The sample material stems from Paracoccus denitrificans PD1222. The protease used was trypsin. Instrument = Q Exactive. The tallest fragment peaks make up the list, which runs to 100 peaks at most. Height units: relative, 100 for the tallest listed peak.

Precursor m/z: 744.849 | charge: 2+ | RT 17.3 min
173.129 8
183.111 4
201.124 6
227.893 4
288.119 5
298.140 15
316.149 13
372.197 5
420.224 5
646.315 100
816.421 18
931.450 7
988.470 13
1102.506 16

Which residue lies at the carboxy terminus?
Arginine [R].

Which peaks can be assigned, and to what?
m/z 646.315: y_6+
m/z 816.421: y_8+
m/z 1102.506: y_11+
m/z 298.140: b_3-H2O+
m/z 316.149: b_3+
m/z 988.470: y_10+
m/z 173.129: a_2+
m/z 931.450: y_9+
m/z 201.124: b_2+
m/z 288.119: internal-TDA
m/z 420.224: y_4+
m/z 183.111: b_2-H2O+

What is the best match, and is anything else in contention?
VTDANGDAVPETGSR
Match confidence: confident, 99%